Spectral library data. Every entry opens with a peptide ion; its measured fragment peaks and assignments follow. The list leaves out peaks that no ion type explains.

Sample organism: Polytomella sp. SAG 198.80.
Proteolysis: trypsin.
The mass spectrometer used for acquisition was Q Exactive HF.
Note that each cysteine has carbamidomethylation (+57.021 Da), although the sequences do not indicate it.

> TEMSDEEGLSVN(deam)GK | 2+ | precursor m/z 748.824
129.102 8 y1-H2O
147.113 6 y1
171.113 5 internal-GL
203.103 27 a2
204.135 17 y2
231.098 42 b2
301.153 5 y3-H2O
319.162 44 y3
332.108 4 internal-SDE
334.108 7 internal-MSD
418.231 12 y4
431.142 4 internal-DEEG
487.252 7 y5-H2O
505.262 43 y5
546.187 5 b5-H2O
618.347 14 y6
675.366 46 y7
804.408 43 y8
933.448 19 y9
1048.480 30 y10
1079.419 16 b10
1135.512 100 y11
1266.541 62 y12
How sure: 99%

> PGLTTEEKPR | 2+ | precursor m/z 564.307
155.082 7 b2
175.119 2 y1
268.165 4 b3
272.172 4 y2
351.203 3 b4-H2O
380.204 2 y6^2
400.267 6 y3
430.724 3 y7^2
487.270 2 y8^2
506.772 2 y9-H2O^2
515.778 5 y9^2
529.311 10 y4
555.299 5 parent-H2O^2
640.340 2 y5-H2O
658.351 17 y5
741.382 5 y6-H2O
759.400 53 y6
860.446 92 y7
973.534 32 y8
1030.550 100 y9
How sure: 99%

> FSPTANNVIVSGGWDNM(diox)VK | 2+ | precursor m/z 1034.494
129.102 2 y1-H2O
147.112 1 y1
181.097 1 internal-PT-H2O
199.107 1 internal-PT
207.112 1 a2
235.108 2 b2
246.181 1 y2
252.133 2 internal-PTA-H2O
270.143 3 internal-PTA
328.163 2 internal-NNV
384.187 4 internal-PTAN
409.212 5 y3
498.228 7 internal-PTANN
523.250 10 y4
597.294 13 internal-PTANNV
638.277 11 y5
881.384 10 y7
938.397 39 y8
1007.420 19 y9-H2O
1025.436 100 y9
1124.501 95 y10
1237.588 97 y11
1336.647 20 y12
How sure: 90%

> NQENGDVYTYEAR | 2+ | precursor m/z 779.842
226.082 4 b2-NH3
243.109 6 b2
246.156 5 y2
355.123 2 b3-NH3
372.151 3 b3
375.200 2 y3
538.263 10 y4
639.311 20 y5
802.372 51 y6
901.441 53 y7
1016.465 18 y8
1073.488 38 y9
1170.510 10 y10-NH3
1187.533 87 y10
1298.557 34 y11-H2O
1316.573 100 y11
How sure: 99%